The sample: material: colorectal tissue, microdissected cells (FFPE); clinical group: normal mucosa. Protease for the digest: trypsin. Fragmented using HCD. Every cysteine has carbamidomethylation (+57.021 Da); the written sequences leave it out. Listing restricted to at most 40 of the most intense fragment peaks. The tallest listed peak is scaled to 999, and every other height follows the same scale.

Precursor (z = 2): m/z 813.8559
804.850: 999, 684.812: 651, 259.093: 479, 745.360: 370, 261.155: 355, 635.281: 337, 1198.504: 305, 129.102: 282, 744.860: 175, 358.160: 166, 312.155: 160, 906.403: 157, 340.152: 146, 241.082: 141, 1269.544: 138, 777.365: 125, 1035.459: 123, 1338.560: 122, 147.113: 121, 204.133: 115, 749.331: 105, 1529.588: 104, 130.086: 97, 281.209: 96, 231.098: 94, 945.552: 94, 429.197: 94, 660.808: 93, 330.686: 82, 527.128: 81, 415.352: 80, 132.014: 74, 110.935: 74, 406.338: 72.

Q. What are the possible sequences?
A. {"EEVAYEERACEGGK": "almost certain, 99%"}

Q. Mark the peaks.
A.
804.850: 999 [precursor-H2O^2], 684.812: 651 [y12^2], 259.093: 479 [b2], 745.360: 370 [unassigned], 261.155: 355 [y3], 635.281: 337 [y11^2], 1198.504: 305 [y10], 129.102: 282 [y1-H2O], 744.860: 175 [unassigned], 358.160: 166 [b3], 312.155: 160 [unassigned], 906.403: 157 [y8], 340.152: 146 [b3-H2O], 241.082: 141 [b2-H2O], 1269.544: 138 [y11], 777.365: 125 [y7], 1035.459: 123 [y9], 1338.560: 122 [unassigned], 147.113: 121 [y1], 204.133: 115 [y2], 749.331: 105 [y13^2], 1529.588: 104 [unassigned], 130.086: 97 [y1-NH3], 281.209: 96 [unassigned], 231.098: 94 [a2], 945.552: 94 [unassigned], 429.197: 94 [b4], 660.808: 93 [unassigned], 330.686: 82 [unassigned], 527.128: 81 [unassigned], 415.352: 80 [unassigned], 132.014: 74 [unassigned], 110.935: 74 [unassigned], 406.338: 72 [unassigned].

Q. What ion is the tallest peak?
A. m/z 804.850 is assigned as precursor-H2O^2, that is, the whole peptide after loss of water.

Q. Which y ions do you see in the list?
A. y1, y2, y3, y7, y8, y9, y10, y11, y12 and y13.

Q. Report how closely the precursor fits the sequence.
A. Error -1.2 ppm vs. calculated m/z 813.8569.

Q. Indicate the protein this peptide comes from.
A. Heme-binding protein 1 (HEBP1, Q9NRV9), residues 27 to 40.